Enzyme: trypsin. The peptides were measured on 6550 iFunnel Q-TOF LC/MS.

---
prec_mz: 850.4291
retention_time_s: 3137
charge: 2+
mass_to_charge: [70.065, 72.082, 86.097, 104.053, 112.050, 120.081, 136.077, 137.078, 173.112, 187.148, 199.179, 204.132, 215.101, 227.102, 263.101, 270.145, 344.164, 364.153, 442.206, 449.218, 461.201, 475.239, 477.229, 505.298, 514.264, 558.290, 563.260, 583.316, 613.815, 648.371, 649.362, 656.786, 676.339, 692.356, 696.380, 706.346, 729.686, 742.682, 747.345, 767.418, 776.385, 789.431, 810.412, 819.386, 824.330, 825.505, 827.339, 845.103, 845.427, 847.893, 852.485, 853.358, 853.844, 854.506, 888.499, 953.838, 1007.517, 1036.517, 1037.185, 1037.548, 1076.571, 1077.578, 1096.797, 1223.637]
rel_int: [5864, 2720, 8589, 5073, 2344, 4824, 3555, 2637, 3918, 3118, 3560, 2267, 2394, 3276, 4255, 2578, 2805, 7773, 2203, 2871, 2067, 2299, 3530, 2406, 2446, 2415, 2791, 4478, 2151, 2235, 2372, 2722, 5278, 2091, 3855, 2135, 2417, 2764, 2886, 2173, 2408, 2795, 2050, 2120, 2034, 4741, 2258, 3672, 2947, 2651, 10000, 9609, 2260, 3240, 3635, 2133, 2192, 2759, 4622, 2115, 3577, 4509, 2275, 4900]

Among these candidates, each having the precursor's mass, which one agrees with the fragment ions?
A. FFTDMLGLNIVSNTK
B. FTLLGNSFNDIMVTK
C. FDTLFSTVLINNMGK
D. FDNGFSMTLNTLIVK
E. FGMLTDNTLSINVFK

Option C: FDTLFSTVLINNMGK. Count the b and y ions that match: 1 for A, 0 for B, 11 for C, 1 for D and 1 for E.

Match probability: 0.99
Fragment annotation: 86.10 [Imm-L/I], 364.15 [b3], 676.34 [y6], 104.05 [Imm-M], 1223.64 [y11], 120.08 [Imm-F], 1077.58 [y10+i], 263.10 [b2], 888.50 [y8], 1076.57 [y10], 477.23 [b4], 449.22 [y4], 789.43 [y7], 563.26 [y5], 72.08 [Imm-V], 204.13 [y2]